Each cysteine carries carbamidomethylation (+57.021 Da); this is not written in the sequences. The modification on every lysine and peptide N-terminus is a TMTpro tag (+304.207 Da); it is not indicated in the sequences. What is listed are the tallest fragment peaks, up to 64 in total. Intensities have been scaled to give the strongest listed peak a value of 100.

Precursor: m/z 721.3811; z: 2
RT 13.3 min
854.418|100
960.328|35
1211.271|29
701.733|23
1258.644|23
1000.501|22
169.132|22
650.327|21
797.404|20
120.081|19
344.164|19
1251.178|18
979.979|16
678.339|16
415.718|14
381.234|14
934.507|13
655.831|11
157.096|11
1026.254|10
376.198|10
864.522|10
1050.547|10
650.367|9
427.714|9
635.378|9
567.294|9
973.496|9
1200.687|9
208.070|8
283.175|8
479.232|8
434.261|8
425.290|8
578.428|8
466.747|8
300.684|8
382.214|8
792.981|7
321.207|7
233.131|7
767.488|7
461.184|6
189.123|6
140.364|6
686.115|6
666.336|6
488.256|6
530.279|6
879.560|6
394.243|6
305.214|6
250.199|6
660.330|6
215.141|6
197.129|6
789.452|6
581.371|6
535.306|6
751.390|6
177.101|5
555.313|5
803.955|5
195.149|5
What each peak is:
120.081,imm F
305.214,cleaved tag
344.164,internal PVM(+15.99)
434.261,b(1)
535.306,a(2)
581.371,y(6)-CH4SO
650.327,b(3)
797.404,b(4)
854.418,b(5)
1050.547,b(7)
Peptide: EESFGPVM(+15.99)II
Confidence: 95%
PTMs: oxidation on M8 | Chemical formula: C59[13C]7H105N11[15N]2O20S | Theoretical neutral mass: 1440.7495 Da | Matched intensity: 28% | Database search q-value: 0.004 | Protein match: Cytosolic 10-formyltetrahydrofolate dehydrogenase (ALDH1L1, O75891) | Specificity: one end was not made by the enzyme

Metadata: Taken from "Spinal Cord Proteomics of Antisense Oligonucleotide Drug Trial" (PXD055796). Organism of origin: Homo sapiens. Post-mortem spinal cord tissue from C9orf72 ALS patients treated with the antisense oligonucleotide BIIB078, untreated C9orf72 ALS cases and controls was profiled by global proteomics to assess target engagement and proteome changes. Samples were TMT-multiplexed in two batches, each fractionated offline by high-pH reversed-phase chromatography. The sample: run type: fraction series; material: spinal cord tissue; extract: high-pH reversed-phase peptide fraction; fraction: 62. Digestion of the proteins employed trypsin. Acquired on Orbitrap Astral with HCD.